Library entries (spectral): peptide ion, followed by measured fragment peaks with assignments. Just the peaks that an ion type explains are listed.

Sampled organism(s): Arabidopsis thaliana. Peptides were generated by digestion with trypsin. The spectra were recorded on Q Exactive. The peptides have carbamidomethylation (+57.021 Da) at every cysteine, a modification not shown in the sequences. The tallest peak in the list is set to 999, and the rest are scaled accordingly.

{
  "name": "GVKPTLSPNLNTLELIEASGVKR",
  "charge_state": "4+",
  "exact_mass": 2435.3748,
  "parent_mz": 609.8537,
  "mzs": [399.227,430.256,483.294,486.803,542.309,546.342,551.314,585.328,596.380,607.866,617.379,649.384,658.383,665.401,683.411,706.391,715.404,728.401,746.419,762.938,771.953,789.444,819.962,828.960,837.472,859.496,868.983,877.496,894.505,972.586,1083.612,1101.629,1214.711,1315.768,1429.799],
  "intensities": [94,103,85,98,67,239,171,157,210,166,419,45,183,192,373,131,319,83,999,71,138,26,75,117,64,692,143,321,366,531,76,678,259,102,141],
  "assignment": ["internal-PTLS","y8++","b5","y9++","y10-H2O++","y5","y10++","y16+++","b6","y11++","y6","y12-H2O++","y12++","b7-H2O","b7","y13-H2O++","y13++","y7-H2O","y7","y14-H2O++","y14++","b15++","y15-H2O++","y15++","b16-NH3++","y8","y16-NH3++","y16++","b9","y9","y10-H2O","y10","y11","y12","y13"]
}
P(correct): 99%

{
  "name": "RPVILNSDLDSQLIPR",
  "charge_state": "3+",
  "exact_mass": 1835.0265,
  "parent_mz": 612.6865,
  "mzs": [448.255,466.317,498.342,562.308,579.401,609.375,626.402,693.444,713.439,780.475,828.460,878.480,895.504,941.545,1008.592,1056.576,1123.618],
  "intensities": [107,253,329,81,248,37,112,186,374,57,525,155,999,177,118,106,303],
  "assignment": ["b8++","b4","y4","b10++","b5","y5-NH3","y5","b6","y6","b7","y7","b8-NH3","b8","y8","b9","y9","b10"]
}
P(correct): 99%

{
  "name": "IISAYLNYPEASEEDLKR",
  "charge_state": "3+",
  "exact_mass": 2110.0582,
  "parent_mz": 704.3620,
  "mzs": [435.224,587.293,643.346,660.366,725.848,782.388,789.414,876.450,921.483,942.954,947.482,1076.532,1155.569,1173.579,1336.642,1450.683],
  "intensities": [31,144,50,19,38,33,14,70,82,83,100,78,60,999,219,242],
  "assignment": ["internal-ISAY","y10++","y5-NH3","y5","y12++","y13++","y6","y7","b8-NH3","y16++","y8","y9","y10-H2O","y10","y11","y12"]
}
P(correct): 99%

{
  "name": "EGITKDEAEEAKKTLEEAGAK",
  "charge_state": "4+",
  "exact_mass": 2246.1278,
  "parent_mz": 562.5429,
  "mzs": [346.203,383.200,475.252,558.042,573.335,604.300,616.326,628.852,637.848,650.009,693.368,702.374,737.885,755.359,800.419,802.423,818.427,826.398,850.922,859.932,946.525,974.498],
  "intensities": [148,102,141,999,227,190,173,154,260,325,182,233,60,295,91,66,263,79,81,330,196,81],
  "assignment": ["y4","b4-H2O","y5","precursor-H2O++++","y11++","y6","y17+++","y12-H2O++","y12++","y18+++","y13-H2O++","y13++","y14++","b7-H2O","y8-H2O","y15++","y8","b8-H2O","y16-H2O++","y16++","y9","y18++"]
}
P(correct): 99%